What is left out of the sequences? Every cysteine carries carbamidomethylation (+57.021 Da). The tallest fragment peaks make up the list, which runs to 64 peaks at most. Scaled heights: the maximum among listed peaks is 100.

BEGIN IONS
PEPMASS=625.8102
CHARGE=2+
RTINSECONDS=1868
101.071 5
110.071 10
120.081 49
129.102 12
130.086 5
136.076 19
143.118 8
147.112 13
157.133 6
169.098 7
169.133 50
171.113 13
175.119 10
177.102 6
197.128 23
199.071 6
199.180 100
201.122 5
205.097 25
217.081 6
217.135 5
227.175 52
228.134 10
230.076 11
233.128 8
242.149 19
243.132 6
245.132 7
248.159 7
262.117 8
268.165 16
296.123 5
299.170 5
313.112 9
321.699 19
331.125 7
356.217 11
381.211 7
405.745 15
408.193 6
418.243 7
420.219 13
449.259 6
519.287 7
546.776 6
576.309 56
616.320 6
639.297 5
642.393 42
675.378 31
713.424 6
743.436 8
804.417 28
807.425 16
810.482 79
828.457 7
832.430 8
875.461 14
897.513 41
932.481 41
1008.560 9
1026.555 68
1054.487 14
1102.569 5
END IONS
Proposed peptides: {"PVAMNVTEFDK": "50%"}
Ions assigned: a2 (169.133), immonium F (120.081), b2 (197.128), b3 (268.165), y9 (1054.487), y1 (147.112), y1-H2O (129.102), y5 (639.297), y1-NH3 (130.086)

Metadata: Sample: Arabidopsis thaliana. Sample details: material: anthers; time: flower stage 12-15; genotype: wild type; extract: anti-FLAG immunoprecipitation. Cleaved with trypsin. The instrument was LTQ, and the fragmentation method was HCD.